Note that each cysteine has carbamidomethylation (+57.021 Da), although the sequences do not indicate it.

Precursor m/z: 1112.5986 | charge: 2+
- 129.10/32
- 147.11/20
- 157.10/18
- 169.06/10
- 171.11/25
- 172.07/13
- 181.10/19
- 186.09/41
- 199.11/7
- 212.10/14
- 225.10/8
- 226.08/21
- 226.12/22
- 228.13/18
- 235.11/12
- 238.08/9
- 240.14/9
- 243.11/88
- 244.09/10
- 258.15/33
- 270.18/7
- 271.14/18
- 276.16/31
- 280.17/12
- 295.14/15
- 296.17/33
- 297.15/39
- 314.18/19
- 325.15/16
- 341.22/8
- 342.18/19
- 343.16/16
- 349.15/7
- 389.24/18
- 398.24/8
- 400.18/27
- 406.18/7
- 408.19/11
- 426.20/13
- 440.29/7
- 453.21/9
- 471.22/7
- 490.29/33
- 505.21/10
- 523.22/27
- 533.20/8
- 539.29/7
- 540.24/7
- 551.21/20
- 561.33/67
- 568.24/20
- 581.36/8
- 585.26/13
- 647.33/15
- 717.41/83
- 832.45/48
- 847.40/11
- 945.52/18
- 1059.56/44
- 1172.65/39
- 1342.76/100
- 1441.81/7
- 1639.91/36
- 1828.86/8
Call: ANGVENPTVGLLNIDGVATIEK
Posterior probability: 99%
Monoisotopic mass: 2223.1747 Da
Mass error: +3.6 ppm
Bond coverage: 17 of 21
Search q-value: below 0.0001
Protein match: Glycine reductase (HMPREF9195_01245, A0AA87NS86)
Neutral mass: 2223.183 Da
Fragment assignments:
1342.76 → y13
243.11 → b3
717.41 → y7
561.33 → y5
832.45 → y8
1059.56 → y10
186.09 → b2
1172.65 → y11
1639.91 → y16
490.29 → y4
258.15 → y2-H2O
129.10 → y1-H2O
276.16 → y2
400.18 → internal-NGVE
171.11 → internal-GL
226.08 → b3-NH3
568.24 → b6-NH3
147.11 → y1
181.10 → internal-PT-H2O
314.18 → a4
342.18 → b4
228.13 → internal-LN
389.24 → y3
945.52 → y9
271.14 → internal-NGV
157.10 → internal-GV
325.15 → b4-NH3
343.16 → internal-VEN
212.10 → internal-NP
585.26 → b6
172.07 → internal-NG
244.09 → internal-EN
169.06 → b2-NH3
453.21 → b5-H2O
225.10 → b3-H2O
341.22 → internal-LLN
1441.81 → y14
199.11 → internal-PT
471.22 → b5
270.18 → internal-VGL

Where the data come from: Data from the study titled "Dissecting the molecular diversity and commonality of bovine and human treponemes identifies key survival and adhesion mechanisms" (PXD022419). The sample: material: cell pellet. Digestion: trypsin. These spectra were measured on Q Exactive.